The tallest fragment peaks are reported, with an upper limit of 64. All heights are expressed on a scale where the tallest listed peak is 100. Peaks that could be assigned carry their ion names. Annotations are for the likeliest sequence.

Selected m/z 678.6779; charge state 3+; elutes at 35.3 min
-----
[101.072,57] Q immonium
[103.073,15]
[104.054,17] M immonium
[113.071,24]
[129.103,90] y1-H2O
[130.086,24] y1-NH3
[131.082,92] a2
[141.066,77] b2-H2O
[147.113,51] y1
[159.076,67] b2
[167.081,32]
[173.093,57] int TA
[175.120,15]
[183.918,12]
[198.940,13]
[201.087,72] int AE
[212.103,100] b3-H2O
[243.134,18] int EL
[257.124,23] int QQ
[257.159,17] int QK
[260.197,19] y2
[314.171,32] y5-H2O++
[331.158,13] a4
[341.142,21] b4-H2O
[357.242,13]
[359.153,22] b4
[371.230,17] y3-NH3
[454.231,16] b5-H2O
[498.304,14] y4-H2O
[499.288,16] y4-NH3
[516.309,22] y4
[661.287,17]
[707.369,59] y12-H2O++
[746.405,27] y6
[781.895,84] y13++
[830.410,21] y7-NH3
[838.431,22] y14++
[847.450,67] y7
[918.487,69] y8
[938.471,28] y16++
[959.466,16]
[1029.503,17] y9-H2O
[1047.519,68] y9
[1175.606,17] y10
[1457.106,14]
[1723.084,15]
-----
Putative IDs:
- GTAELMQQKEATTEQQLK: 0.99
Mods: none
Calculated monoisotopic mass: 2033.0099 Da
Share of listed intensity explained: 89%
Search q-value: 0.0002
Protein's organism: Homo sapiens

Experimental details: Species of origin: Homo sapiens. Sample conditions: run type: fraction series; material: kidney cortex biopsy, pooled; fraction: gel slice 14. enzyme=trypsin. Analysis was carried out on Q Exactive HF.